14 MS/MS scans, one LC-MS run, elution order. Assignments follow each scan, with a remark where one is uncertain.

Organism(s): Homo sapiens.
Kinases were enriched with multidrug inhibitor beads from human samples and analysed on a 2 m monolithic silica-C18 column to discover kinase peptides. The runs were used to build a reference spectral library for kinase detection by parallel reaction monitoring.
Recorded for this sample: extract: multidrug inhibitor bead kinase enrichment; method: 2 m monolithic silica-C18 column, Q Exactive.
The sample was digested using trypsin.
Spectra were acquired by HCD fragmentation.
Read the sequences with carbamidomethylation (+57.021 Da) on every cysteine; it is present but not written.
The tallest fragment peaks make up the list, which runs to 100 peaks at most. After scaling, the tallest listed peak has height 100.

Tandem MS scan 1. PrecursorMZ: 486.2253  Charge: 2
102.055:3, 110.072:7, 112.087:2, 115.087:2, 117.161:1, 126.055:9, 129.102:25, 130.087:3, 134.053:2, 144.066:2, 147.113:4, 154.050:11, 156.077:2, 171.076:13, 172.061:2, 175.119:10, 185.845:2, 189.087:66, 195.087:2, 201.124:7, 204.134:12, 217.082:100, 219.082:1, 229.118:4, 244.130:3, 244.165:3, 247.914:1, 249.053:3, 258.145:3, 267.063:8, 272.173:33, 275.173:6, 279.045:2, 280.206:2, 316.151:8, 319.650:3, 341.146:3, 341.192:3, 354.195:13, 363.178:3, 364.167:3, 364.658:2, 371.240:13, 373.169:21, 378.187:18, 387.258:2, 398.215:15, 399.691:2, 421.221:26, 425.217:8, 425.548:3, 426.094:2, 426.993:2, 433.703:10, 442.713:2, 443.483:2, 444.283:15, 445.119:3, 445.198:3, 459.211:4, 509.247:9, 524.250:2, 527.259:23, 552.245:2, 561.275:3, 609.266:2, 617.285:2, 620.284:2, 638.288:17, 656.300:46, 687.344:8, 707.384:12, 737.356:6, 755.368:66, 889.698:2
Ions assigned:
y1: 147.113
y2: 204.134
y3: 341.192
y4: 398.215
y5: 527.259
y6: 656.300
y7: 755.368
y7++: 378.187
y8++: 442.713
b2: 217.082
b3: 316.151
b4: 445.198
y1-H2O: 129.102
y1-NH3: 130.087
y5-H2O: 509.247
y6-H2O: 638.288
y6-H2O++: 319.650
y7-H2O: 737.356
y8-H2O++: 433.703
a2: 189.087
int(GH): 195.087
int(EV-CO): 201.124
int(EV): 229.118
imm E: 102.055
imm H: 110.072
What it could be:
1. SEVEEGHGK: 99%

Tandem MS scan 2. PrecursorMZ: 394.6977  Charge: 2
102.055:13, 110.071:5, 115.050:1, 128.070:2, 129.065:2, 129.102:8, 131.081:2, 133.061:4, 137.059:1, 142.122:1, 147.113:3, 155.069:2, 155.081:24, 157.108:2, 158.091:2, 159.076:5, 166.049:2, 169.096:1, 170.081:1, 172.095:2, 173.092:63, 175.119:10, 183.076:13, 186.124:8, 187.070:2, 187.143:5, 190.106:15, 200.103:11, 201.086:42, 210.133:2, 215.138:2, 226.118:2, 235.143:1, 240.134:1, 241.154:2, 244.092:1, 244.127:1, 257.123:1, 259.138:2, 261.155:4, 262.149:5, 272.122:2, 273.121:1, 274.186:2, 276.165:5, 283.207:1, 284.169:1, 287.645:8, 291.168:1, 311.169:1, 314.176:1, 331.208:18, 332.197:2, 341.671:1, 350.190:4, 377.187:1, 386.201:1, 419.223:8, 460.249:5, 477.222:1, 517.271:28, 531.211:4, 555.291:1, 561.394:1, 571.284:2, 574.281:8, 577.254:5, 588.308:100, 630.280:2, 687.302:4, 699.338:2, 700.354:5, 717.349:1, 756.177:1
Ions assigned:
y1: 175.119
y2: 274.186
y3: 331.208
y4: 460.249
y5: 517.271
y5++: 259.138
y6: 588.308
y7: 717.349
b2: 201.086
b3: 272.122
y1-H2O: 157.108
y1-NH3: 158.091
y6-NH3: 571.284
y7-H2O: 699.338
b2-H2O: 183.076
a2: 173.092
a3: 244.127
int(AG): 129.065
int(GE-CO): 159.076
int(GE): 187.070
int(GEG): 244.092
imm E: 102.055
What it could be:
1. AQ[+0.9840]AGEGVR: 99%

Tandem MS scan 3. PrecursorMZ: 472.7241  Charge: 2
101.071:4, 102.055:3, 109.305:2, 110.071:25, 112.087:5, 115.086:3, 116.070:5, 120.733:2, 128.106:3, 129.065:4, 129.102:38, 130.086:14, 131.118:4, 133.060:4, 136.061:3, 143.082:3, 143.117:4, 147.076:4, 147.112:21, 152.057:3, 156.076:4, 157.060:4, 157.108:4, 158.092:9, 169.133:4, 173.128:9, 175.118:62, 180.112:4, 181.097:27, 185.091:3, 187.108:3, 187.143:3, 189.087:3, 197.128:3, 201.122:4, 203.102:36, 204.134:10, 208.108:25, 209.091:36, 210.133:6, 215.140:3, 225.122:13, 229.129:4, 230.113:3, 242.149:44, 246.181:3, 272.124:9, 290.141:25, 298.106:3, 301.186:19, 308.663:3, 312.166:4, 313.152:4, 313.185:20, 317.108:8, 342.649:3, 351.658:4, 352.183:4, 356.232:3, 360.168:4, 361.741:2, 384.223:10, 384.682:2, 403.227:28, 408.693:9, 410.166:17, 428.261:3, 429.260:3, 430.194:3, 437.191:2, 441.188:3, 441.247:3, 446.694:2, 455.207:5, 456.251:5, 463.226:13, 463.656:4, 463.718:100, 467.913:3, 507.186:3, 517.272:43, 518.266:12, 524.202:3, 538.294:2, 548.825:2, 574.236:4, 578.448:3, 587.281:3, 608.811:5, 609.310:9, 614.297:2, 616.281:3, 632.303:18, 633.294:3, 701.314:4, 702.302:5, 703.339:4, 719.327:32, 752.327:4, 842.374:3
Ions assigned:
y1: 175.118
y2: 290.141
y3: 403.227
y4: 517.272
y5: 632.303
y6: 719.327
y6++: 360.168
y7++: 408.693
b3: 313.152
y1-H2O: 157.108
y1-NH3: 158.092
y6-H2O: 701.314
y6-NH3: 702.302
y6-NH3++: 351.658
b2-H2O: 208.108
b2-NH3: 209.091
b4-H2O: 410.166
b5-H2O: 524.202
b7-H2O: 752.327
a1: 101.071
parent-H2O++: 463.718
int(PS): 185.091
int(SN[+0.9840]N): 317.108
int(SN[+0.9840]NL): 430.194
imm R-NH3: 112.087
What it could be:
1. QPSN[+0.9840]NLDR: 95%

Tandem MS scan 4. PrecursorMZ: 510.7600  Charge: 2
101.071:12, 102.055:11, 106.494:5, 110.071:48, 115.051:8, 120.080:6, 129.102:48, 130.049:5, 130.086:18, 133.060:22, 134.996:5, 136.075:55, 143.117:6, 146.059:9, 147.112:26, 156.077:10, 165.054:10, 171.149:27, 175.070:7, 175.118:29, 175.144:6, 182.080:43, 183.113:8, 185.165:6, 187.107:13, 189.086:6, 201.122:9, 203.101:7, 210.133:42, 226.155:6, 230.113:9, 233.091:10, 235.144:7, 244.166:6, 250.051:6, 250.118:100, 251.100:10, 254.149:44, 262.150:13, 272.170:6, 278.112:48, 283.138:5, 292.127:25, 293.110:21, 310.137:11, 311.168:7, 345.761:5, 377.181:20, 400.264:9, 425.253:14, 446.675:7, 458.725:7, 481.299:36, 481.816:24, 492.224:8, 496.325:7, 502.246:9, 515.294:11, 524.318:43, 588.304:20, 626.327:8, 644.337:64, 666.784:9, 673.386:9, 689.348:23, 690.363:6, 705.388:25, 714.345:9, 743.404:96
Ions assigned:
y1: 147.112
y2: 244.166
y3: 400.264
y4: 515.294
y5: 644.337
y6: 743.404
b2: 278.112
b3: 377.181
y1-H2O: 129.102
y1-NH3: 130.086
y2-H2O: 226.155
y5-H2O: 626.327
a2: 250.118
parent-NH3++: 502.246
imm E: 102.055
imm Y: 136.075
What it could be:
1. NYVEN[+0.9840]RPK: 99%

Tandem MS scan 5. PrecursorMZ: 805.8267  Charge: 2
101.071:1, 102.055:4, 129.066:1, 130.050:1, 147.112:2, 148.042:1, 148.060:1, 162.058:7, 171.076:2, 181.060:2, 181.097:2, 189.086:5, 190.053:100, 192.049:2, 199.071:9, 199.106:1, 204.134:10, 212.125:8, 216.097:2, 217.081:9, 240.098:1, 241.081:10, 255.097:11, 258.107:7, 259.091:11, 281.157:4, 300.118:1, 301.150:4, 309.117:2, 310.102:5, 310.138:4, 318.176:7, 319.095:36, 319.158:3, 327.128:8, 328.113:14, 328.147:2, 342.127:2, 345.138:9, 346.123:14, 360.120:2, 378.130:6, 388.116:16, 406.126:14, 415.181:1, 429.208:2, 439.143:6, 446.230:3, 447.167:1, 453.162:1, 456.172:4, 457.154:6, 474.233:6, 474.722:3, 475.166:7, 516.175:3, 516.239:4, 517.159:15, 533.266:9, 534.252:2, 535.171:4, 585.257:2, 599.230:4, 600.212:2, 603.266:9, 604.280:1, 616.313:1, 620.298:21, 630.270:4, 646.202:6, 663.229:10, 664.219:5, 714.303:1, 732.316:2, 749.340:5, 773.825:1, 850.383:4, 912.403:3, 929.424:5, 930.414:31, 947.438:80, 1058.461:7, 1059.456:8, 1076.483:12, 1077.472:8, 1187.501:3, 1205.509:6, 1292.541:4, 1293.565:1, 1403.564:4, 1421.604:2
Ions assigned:
y1: 147.112
y2: 204.134
y3: 318.176
y4: 446.230
y5: 533.266
y6: 620.298
y7: 749.340
y8: 850.383
y9: 947.438
y10: 1076.483
b5: 664.219
y3-NH3: 301.150
y4-NH3: 429.208
y5-NH3: 516.239
y6-NH3: 603.266
y7-NH3: 732.316
y9-H2O: 929.424
y9-NH3: 930.414
y10-H2O: 1058.461
y10-NH3: 1059.456
y11-NH3: 1187.501
int(EPT-H2O): 310.138
int(ESQ-H2O): 327.128
int(EPT): 328.147
int(ESQ): 345.138
int(PTES): 415.181
int(PTESSQ): 630.270
imm Q: 101.071
imm E: 102.055
What it could be:
1. [+43.0058]-M[+15.9949]ESQEPTESSQNGK: 90%

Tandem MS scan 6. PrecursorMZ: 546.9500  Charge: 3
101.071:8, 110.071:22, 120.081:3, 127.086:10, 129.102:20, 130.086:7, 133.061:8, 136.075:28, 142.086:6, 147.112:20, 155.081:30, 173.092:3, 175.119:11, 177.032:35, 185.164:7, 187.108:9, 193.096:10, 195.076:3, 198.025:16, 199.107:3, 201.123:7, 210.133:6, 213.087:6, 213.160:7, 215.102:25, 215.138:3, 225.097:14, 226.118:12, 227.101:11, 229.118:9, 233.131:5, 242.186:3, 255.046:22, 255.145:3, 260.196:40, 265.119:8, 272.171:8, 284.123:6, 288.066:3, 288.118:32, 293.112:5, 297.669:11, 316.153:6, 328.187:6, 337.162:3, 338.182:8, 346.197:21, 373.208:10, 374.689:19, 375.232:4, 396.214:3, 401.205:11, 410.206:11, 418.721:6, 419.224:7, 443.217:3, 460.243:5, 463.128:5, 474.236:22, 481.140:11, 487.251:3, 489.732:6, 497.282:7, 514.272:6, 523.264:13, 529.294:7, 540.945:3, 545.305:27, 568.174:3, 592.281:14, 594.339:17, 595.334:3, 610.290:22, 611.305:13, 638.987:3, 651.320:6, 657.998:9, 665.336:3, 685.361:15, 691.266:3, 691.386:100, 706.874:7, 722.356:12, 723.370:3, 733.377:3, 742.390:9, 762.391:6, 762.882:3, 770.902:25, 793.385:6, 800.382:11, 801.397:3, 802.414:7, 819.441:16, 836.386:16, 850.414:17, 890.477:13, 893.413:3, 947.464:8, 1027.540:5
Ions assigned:
y1: 175.119
y2: 272.171
y4: 497.282
y5: 594.339
y5++: 297.669
y6: 691.386
y6++: 346.197
y7: 819.441
y8: 890.477
y9: 1027.540
y9++: 514.272
y13++: 706.874
y14++: 742.390
y15++: 770.902
b2: 155.081
b3: 226.118
b7: 611.305
b8++: 374.689
b9++: 410.206
b10: 947.464
b10++: 474.236
y2-NH3: 255.145
y7-NH3: 802.414
y14-H2O++: 733.377
y15-NH3++: 762.391
b9-H2O: 801.397
b9-H2O++: 401.205
b15-H2O++: 723.370
a2: 127.086
parent-NH3+++: 540.945
int(QHA): 337.162
imm Q: 101.071
imm H: 110.071
What it could be:
1. PGAGSLQHAQPPPQPR isolated at M+1: 90%

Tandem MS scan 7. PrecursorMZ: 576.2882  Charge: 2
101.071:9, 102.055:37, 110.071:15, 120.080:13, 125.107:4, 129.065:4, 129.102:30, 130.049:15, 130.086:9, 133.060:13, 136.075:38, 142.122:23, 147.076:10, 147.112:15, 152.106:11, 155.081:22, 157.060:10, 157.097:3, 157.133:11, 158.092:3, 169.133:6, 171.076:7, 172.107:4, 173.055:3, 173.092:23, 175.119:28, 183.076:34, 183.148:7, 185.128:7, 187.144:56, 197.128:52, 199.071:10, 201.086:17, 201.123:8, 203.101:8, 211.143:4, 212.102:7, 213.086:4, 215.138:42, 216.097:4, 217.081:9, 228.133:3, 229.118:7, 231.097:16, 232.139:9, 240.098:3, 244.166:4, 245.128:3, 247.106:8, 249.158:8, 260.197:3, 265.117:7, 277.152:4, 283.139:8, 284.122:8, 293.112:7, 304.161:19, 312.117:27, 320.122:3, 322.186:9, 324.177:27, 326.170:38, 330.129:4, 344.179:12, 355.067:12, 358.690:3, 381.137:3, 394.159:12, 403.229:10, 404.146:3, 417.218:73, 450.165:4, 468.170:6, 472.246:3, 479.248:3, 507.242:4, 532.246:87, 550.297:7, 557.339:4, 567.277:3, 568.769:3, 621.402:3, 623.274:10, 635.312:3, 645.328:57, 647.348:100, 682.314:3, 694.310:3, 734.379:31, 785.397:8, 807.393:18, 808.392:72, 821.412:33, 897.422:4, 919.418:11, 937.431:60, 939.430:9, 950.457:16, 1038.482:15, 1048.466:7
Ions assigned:
y1: 175.119
y2: 232.139
y4: 417.218
y5: 532.246
y6: 645.328
y7: 808.392
y8: 937.431
y9: 1038.482
b2: 215.138
b3: 344.179
b4: 507.242
y1-NH3: 158.092
y8-H2O: 919.418
b2-H2O: 197.128
b3-H2O: 326.170
a2: 187.144
a4: 479.248
parent-H2O++: 567.277
int(DG): 173.055
int(ID-CO): 201.123
int(TQ[+0.9840]-CO): 203.101
int(TQ[+0.9840]-H2O): 213.086
int(ID): 229.118
int(TQ[+0.9840]): 231.097
int(YI-CO): 249.158
int(Q[+0.9840]Y-CO): 265.117
int(YI): 277.152
int(Q[+0.9840]Y): 293.112
int(TQ[+0.9840]Y): 394.159
imm Q: 101.071
imm Y: 136.075
What it could be:
1. LTQ[+0.9840]YIDGQGR: 99%

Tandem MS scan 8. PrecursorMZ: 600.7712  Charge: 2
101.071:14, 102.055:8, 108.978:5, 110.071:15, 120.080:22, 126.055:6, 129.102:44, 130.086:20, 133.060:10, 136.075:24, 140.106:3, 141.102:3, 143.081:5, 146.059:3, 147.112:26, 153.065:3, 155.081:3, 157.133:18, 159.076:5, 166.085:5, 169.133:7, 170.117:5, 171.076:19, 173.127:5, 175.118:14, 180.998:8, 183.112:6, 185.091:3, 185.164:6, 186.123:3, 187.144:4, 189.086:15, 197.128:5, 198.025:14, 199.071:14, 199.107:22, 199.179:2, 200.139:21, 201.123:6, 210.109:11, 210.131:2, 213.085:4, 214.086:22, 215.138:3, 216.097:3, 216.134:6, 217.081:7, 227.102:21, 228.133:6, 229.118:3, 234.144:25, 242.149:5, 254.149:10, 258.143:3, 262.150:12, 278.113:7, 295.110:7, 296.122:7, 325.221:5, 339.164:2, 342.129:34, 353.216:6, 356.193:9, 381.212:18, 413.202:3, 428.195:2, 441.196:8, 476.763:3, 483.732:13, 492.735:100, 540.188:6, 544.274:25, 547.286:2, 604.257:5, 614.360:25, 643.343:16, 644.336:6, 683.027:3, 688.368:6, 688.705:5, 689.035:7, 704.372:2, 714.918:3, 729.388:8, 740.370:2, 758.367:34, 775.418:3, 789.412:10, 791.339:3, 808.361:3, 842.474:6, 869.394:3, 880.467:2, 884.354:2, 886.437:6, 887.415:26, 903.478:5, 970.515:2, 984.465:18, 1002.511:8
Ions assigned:
y1: 147.112
y2: 234.144
y3: 381.212
y4: 544.274
y5: 643.343
y6: 758.367
y7: 887.415
y8: 984.465
y8++: 492.735
b2: 217.081
y1-H2O: 129.102
y1-NH3: 130.086
y2-H2O: 216.134
y7-H2O: 869.394
y8-H2O++: 483.732
b2-H2O: 199.071
b3-H2O: 296.122
b5-H2O: 540.188
a1: 102.055
a2: 189.086
int(SP): 185.091
int(PE-CO): 199.107
int(PE): 227.102
int(PED): 342.129
int(PEDV): 441.196
int(PEDVY): 604.257
imm F: 120.080
imm Y: 136.075
What it could be:
1. Q[+0.9840]SPEDVYFSK: 99%

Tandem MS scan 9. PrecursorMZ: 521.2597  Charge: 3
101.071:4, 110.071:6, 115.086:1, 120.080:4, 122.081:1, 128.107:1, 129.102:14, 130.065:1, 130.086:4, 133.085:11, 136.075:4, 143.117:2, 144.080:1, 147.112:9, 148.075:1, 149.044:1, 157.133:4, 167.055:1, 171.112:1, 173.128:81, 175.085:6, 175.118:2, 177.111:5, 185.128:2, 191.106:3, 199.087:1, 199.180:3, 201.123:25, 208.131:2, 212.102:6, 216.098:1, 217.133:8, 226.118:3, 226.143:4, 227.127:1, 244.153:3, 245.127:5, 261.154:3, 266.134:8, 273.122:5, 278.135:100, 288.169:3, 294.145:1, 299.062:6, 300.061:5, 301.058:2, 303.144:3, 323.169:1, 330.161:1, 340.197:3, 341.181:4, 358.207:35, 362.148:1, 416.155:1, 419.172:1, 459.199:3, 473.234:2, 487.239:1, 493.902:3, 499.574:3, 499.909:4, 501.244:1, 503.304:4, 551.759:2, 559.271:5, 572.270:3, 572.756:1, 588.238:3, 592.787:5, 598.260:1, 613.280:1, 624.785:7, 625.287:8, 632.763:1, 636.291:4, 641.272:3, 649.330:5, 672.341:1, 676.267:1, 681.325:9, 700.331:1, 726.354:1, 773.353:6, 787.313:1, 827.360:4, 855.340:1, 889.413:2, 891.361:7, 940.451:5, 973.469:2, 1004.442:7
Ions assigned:
y1: 147.112
y2: 261.154
y3: 358.207
y4: 473.234
y5: 636.291
y6: 773.353
y10++: 624.785
y11++: 681.325
b2: 201.123
y1-H2O: 129.102
y1-NH3: 130.086
y3-H2O: 340.197
y3-NH3: 341.181
y9-NH3++: 572.756
y10-CH4SO++: 592.787
y11-CH4SO++: 649.330
a2: 173.128
int(HYD): 416.155
imm Q: 101.071
imm H: 110.071
imm Y: 136.075
y10++ iso1: 625.287
What it could be:
1. SLLSQM[+15.9949]LHYDPNK: 99%

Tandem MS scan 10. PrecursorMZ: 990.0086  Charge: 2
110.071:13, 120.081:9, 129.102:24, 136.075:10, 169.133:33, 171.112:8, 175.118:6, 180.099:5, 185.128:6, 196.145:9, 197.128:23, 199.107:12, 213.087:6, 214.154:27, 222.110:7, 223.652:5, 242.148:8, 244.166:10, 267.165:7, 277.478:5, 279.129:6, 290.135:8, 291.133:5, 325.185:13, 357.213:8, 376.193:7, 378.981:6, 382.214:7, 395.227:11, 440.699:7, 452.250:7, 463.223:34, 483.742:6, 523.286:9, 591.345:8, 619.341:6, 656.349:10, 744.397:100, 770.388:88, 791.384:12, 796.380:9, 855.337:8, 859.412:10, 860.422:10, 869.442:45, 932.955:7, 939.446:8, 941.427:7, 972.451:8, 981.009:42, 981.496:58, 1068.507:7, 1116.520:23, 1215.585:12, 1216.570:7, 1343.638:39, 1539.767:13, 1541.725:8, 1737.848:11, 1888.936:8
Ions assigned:
y1: 175.118
y3: 376.193
y4: 463.223
y7: 744.397
y8: 859.412
y10: 1116.520
y11: 1215.585
y13: 1343.638
y15: 1539.767
y15++: 770.388
y17: 1737.848
y17++: 869.442
b2: 242.148
y17-H2O++: 860.422
b6-NH3: 619.341
a2: 214.154
parent-H2O++: 981.009
parent-NH3++: 981.496
int(PV-CO): 169.133
int(AV): 171.112
int(AL): 185.128
int(PV): 197.128
int(PT): 199.107
int(DP): 213.087
int(PVGA): 325.185
int(PTPV): 395.227
int(PTPVG): 452.250
int(PTPVGA): 523.286
What it could be:
1. QLPTPVGAVQ[+0.9840]QDPALSSNR: 55%
2. QLPTPVGAVQQ[+0.9840]DPALSSNR: 45%

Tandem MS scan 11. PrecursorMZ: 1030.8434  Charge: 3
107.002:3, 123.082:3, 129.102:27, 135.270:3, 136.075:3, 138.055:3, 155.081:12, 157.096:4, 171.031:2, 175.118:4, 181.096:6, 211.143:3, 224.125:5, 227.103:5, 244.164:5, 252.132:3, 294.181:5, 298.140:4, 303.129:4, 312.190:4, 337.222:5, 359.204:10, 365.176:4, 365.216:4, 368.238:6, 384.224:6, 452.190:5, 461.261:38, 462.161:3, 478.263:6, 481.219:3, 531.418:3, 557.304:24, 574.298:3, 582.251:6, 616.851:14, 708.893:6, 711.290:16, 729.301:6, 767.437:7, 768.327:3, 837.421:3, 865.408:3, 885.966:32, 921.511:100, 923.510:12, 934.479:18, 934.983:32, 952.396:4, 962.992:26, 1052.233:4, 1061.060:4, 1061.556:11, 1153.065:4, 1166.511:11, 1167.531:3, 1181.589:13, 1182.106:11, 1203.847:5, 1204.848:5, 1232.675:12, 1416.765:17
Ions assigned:
y1: 175.118
y3: 359.204
y5: 557.304
y7: 767.437
y7++: 384.224
y9: 921.511
y9++: 461.261
y12++: 616.851
y14: 1416.765
y14++: 708.893
y17++: 885.966
y18++: 934.479
y19++: 962.992
y21++: 1061.060
b4: 303.129
b8: 729.301
b13: 1166.511
b7-H2O: 582.251
b8-H2O: 711.290
b9-H2O: 768.327
b11-H2O: 952.396
int(VG-CO): 129.102
int(GP): 155.081
int(VG): 157.096
int(IP): 211.143
int(PE): 227.103
int(GPP): 252.132
int(PTI-H2O): 294.181
int(PEA): 298.140
int(PTI): 312.190
int(IPGP): 365.216
y18++ iso1: 934.983
What it could be:
1. GSGTPEAEGPSPVGPPPCPSPTIPGPLPTPSR: 90%

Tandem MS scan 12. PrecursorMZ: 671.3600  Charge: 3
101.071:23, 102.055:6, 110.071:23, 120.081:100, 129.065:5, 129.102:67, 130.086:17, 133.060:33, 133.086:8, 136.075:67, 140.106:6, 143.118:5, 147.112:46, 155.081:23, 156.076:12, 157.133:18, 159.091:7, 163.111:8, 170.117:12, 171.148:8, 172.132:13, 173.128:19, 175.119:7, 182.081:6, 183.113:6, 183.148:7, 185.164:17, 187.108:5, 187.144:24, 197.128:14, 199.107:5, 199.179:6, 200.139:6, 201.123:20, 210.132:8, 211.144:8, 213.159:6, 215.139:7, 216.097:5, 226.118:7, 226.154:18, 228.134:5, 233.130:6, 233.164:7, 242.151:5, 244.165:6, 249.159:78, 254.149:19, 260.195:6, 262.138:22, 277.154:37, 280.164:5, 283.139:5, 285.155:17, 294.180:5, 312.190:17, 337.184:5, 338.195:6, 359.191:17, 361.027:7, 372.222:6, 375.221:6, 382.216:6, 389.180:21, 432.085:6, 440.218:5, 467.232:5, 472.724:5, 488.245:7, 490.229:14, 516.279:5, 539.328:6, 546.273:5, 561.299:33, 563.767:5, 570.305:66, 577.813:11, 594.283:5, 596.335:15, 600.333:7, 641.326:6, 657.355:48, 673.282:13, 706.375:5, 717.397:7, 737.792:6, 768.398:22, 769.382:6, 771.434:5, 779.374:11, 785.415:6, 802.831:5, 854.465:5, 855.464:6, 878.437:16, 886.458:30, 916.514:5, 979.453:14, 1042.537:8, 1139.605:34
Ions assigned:
y1: 147.112
y2: 262.138
y3: 375.221
y5: 600.333
y6: 657.355
y7: 785.415
y8: 886.458
y10: 1042.537
y11: 1139.605
y11++: 570.305
b2: 277.154
b5: 561.299
b7: 771.434
y1-H2O: 129.102
y1-NH3: 130.086
y7-NH3: 768.398
b3-H2O: 372.222
b6-NH3: 641.326
b8-H2O: 854.465
b8-NH3: 855.464
a2: 249.159
int(PGV): 254.149
int(QGP): 283.139
int(LGN): 285.155
int(PLT-H2O): 294.180
int(PLT): 312.190
imm Q: 101.071
imm Y: 136.075
What it could be:
1. YILGNPLTPGVTQGPQIDK isolated at M+1: 50%
2. YILGN[+0.9840]PLTPGVTQGPQIDK: 40%

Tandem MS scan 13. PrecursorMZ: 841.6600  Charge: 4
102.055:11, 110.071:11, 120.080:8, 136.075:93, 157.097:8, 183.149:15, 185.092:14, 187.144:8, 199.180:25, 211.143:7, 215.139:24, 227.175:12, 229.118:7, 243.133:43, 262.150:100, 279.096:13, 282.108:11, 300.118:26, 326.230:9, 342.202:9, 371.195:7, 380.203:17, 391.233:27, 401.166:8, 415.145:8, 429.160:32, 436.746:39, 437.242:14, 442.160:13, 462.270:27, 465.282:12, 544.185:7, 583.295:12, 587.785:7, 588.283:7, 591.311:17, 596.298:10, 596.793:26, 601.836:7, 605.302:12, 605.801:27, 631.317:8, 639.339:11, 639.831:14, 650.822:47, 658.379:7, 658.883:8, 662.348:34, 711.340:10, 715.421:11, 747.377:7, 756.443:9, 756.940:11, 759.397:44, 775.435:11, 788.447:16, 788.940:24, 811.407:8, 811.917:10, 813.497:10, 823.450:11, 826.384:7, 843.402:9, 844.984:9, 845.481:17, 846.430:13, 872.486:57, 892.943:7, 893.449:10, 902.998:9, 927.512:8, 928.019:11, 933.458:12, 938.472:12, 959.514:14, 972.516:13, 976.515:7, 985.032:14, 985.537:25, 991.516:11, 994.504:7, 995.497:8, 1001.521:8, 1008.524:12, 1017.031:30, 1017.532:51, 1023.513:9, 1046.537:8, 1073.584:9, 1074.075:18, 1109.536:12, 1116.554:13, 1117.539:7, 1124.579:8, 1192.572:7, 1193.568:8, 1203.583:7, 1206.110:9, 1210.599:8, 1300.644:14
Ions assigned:
y3: 391.233
y4: 462.270
y5: 591.311
y6: 662.348
y7: 775.435
y8: 872.486
y8++: 436.746
y9: 1001.521
y10: 1116.554
y11: 1203.583
y12: 1300.644
y12++: 650.822
b2: 243.133
b3: 342.202
b9: 991.516
b13++: 747.377
b14++: 811.407
b15++: 892.943
a2: 215.139
int(DPS-H2O): 282.108
int(DPS): 300.118
int(DPSD): 415.145
int(PSDE): 429.160
int(YYD): 442.160
imm E: 102.055
imm H: 110.071
imm F: 120.080
imm Y: 136.075
b15++ iso1: 893.449
What it could be:
1. IEVEQALAHPYLEQYYDPSDEPIAEAPFK isolated at M+1: 90%

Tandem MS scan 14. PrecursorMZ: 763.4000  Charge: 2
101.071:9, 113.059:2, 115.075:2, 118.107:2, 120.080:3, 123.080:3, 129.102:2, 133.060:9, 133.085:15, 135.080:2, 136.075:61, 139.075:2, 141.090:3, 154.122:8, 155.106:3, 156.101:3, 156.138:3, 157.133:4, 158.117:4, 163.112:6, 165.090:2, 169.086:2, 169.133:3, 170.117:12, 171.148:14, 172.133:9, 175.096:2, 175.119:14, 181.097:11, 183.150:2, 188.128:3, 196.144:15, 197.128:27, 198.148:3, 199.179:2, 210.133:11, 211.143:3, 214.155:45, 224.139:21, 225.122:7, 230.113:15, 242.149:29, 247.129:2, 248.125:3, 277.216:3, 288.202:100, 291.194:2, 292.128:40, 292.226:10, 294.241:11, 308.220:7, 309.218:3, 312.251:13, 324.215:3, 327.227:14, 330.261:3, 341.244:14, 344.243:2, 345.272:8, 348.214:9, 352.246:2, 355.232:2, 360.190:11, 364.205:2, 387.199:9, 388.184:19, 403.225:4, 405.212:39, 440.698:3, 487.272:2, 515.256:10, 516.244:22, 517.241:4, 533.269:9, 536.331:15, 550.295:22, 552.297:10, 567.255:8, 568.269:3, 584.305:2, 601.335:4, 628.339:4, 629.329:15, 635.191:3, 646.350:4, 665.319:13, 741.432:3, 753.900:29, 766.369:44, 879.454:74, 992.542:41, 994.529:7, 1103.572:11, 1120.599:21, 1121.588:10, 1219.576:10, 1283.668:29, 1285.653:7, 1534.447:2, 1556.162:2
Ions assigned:
y1: 175.119
y2: 288.202
y3: 403.225
y4: 550.295
y5: 665.319
y6: 766.369
y7: 879.454
y8: 992.542
y9: 1120.599
y10: 1283.668
b2: 242.149
b3: 405.212
b4: 533.269
b5: 646.350
y9-NH3: 1103.572
b2-H2O: 224.139
b2-NH3: 225.122
b3-H2O: 387.199
b3-NH3: 388.184
b4-H2O: 515.256
b4-NH3: 516.244
b5-H2O: 628.339
b5-NH3: 629.329
b6-H2O: 741.432
a1: 101.071
a2: 214.155
parent-H2O++: 753.900
int(YQ): 292.128
int(QIL): 355.232
imm F: 120.080
imm Y: 136.075
What it could be:
1. QLYQILTDFDIR isolated at M+1: 90%